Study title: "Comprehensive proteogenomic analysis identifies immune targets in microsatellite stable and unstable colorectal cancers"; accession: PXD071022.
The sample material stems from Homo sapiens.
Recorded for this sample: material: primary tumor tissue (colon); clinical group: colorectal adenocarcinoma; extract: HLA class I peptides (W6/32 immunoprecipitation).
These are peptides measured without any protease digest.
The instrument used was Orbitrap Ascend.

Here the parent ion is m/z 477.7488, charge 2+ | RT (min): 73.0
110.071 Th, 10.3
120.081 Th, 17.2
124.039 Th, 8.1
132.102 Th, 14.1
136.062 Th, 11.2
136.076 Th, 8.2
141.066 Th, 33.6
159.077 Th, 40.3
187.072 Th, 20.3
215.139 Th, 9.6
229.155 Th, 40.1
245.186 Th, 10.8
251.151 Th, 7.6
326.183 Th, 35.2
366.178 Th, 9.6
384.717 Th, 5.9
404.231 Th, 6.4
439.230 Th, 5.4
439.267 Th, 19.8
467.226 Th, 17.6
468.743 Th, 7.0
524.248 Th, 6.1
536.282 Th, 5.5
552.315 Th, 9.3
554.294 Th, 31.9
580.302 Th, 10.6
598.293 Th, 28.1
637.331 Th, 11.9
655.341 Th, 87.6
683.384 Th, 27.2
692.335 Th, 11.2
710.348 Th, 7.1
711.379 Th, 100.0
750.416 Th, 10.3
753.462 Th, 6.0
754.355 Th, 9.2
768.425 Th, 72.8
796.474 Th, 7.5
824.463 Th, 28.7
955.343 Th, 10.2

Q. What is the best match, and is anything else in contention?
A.
  GELTDLHGL | very high, 99%

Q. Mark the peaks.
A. y6 at 655.341; y7 at 768.425; a2 at 159.077; y3 at 326.183; y5 at 554.294; b2 at 187.072; y4 at 439.267; internal TDLH at 467.226; y1 at 132.102; y6-H2O at 637.331; immonium H at 110.071; y7-H2O at 750.416; internal LT at 215.139; internal DLH at 366.178; internal LH at 251.151; parent-H2O²⁺ at 468.743; y7²⁺ at 384.717; y5-H2O at 536.282

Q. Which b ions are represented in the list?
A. b2.

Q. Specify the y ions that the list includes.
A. y1, y3, y4, y5, y6 and y7.

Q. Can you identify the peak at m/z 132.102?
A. The signal at m/z 132.102 corresponds to y1, namely the last residue (L), charge 1+.